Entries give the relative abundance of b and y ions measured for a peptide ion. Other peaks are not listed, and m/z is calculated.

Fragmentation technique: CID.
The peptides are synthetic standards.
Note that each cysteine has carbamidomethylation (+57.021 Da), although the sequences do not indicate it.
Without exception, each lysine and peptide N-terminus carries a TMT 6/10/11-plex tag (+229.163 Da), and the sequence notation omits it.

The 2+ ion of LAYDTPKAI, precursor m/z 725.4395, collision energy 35
343.25	150	b1
414.29	150	b2
560.40	30	y3
577.35	110	b3
624.37	190	b7^2
657.45	260	y4
659.89	290	b8^2
692.38	999	b4
758.50	779	y5
793.43	130	b5
873.52	150	y6
1036.59	190	y7
1107.62	270	y8

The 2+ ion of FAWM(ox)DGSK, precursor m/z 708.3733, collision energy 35
376.28	150	y1
377.24	190	b1
448.28	160	b2
463.31	20	y2
520.33	999	y3
634.36	120	b3
635.36	130	y4
781.39	50	b4
782.39	70	y5
896.42	490	b5
968.47	90	y6
1039.51	120	y7
1040.47	180	b7

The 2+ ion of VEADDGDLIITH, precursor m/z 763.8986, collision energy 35
257.12	220	y2
329.24	100	b1
356.21	10	y6^2
370.21	190	y3
384.72	20	y7^2
442.23	20	y8^2
458.28	150	b2
483.29	60	y4
499.74	70	y9^2
529.32	90	b3
535.26	30	y10^2
596.38	290	y5
599.78	90	y11^2
644.35	410	b4
711.40	100	y6
768.43	30	y7
816.39	40	b6
883.45	120	y8
931.42	999	b7
998.48	20	y9
1044.50	829	b8
1069.52	50	y10
1157.59	969	b9
1198.56	70	y11
1270.67	949	b10
1371.72	519	b11

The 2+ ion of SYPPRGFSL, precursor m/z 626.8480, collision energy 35
219.13	90	y2
290.17	20	y5^2
317.20	390	b1
366.20	20	y3
387.22	30	y7^2
415.74	599	b5^2
423.22	30	y4
444.25	70	b6^2
468.75	10	y8^2
480.27	989	b2
517.78	160	b7^2
561.30	669	b8^2
577.32	529	b3
579.32	70	y5
674.37	30	b4
676.38	120	y6
773.43	999	y7
887.49	10	b6
936.49	410	y8
1034.56	10	b7

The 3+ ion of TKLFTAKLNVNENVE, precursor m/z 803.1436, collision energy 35
401.28	42	b3^2
474.82	125	b4^2
525.34	83	b5^2
560.86	42	b6^2
739.49	999	b7^2
853.05	500	b9^2
902.59	708	b10^2
959.61	375	b11^2
1024.13	458	b12^2
1081.15	791	b13^2
1130.69	83	b14^2

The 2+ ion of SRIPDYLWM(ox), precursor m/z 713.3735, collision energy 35
352.13	125	y2
399.74	437	b5^2
481.27	62	b6^2
537.81	125	b7^2
586.39	62	b3
628.28	125	y4
630.85	999	b8^2
683.44	125	b4
798.47	312	b5
961.53	62	b6
1074.61	312	b7
1260.69	62	b8